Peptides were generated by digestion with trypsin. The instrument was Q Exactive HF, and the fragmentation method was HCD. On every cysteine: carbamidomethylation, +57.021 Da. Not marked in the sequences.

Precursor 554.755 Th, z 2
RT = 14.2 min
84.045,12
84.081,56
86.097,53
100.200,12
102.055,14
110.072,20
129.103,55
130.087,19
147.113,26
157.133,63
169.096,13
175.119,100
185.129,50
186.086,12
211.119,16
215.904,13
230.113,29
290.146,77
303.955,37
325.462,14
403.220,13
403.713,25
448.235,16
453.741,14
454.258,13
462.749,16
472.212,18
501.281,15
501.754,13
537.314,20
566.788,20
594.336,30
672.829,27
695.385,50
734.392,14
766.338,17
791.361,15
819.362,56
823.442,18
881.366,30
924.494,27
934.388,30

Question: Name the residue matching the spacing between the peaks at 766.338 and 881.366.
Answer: The step is 115.028; aspartate (D) has residue mass 115.027 and matches it.

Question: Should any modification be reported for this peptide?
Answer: No modification to report.

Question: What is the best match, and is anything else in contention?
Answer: ARDEFAEDR
Probability: 99%
Could also be: none

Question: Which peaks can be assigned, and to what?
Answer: 175.12 (y1), 290.15 (y2), 819.36 (b7), 934.39 (b8), 881.37 (y7), 472.21 (b4), 766.34 (y6), 211.12 (b2-NH3), 102.06 (imm. E), 84.05 (imm. E-H2O)
Probably co-isolated: ALTQTGGPHVK [z=2] - 147.11 (y1), 185.13 (b2), 537.31 (y5), 594.34 (y6), 695.39 (y7), 823.44 (y8), 924.49 (y9)